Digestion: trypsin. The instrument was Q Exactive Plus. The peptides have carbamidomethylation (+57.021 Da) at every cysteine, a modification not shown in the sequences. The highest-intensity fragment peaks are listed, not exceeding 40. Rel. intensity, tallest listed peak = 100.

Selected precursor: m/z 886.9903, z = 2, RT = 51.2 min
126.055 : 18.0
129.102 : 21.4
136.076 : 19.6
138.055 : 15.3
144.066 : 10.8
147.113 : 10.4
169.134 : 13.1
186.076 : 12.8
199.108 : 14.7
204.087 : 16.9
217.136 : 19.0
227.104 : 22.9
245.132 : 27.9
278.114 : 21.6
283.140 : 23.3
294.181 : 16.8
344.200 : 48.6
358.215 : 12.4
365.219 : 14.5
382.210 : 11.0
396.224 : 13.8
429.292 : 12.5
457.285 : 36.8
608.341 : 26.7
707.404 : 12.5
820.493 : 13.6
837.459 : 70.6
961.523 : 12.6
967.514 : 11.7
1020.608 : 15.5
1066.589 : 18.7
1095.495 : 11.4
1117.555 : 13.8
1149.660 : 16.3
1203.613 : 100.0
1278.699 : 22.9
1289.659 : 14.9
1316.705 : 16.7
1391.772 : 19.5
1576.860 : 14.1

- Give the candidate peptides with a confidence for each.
  * VPGGALEESLLVSGVAFK 0.99

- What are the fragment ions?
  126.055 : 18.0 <unassigned>
129.102 : 21.4 <y(1)-H2O>
136.076 : 19.6 <unassigned>
138.055 : 15.3 <unassigned>
144.066 : 10.8 <unassigned>
147.113 : 10.4 <y(1)>
169.134 : 13.1 <a(2)>
186.076 : 12.8 <unassigned>
199.108 : 14.7 <unassigned>
204.087 : 16.9 <unassigned>
217.136 : 19.0 <unassigned>
227.104 : 22.9 <unassigned>
245.132 : 27.9 <unassigned>
278.114 : 21.6 <unassigned>
283.140 : 23.3 <internal PGGA>
294.181 : 16.8 <y(2)>
344.200 : 48.6 <unassigned>
358.215 : 12.4 <unassigned>
365.219 : 14.5 <y(3)>
382.210 : 11.0 <b(5)>
396.224 : 13.8 <internal PGGAL>
429.292 : 12.5 <unassigned>
457.285 : 36.8 <unassigned>
608.341 : 26.7 <y(6)>
707.404 : 12.5 <y(7)>
820.493 : 13.6 <y(8)>
837.459 : 70.6 <y(17) 2+>
961.523 : 12.6 <unassigned>
967.514 : 11.7 <unassigned>
1020.608 : 15.5 <y(10)>
1066.589 : 18.7 <b(11)>
1095.495 : 11.4 <unassigned>
1117.555 : 13.8 <unassigned>
1149.660 : 16.3 <y(11)>
1203.613 : 100.0 <unassigned>
1278.699 : 22.9 <y(12)>
1289.659 : 14.9 <unassigned>
1316.705 : 16.7 <unassigned>
1391.772 : 19.5 <y(13)>
1576.860 : 14.1 <y(16)>

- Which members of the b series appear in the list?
  b5 and b11.

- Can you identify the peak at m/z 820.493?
  You are looking at y(8) at m/z 820.493, which corresponds to the last 8 residues (LVSGVAFK), charge 1+.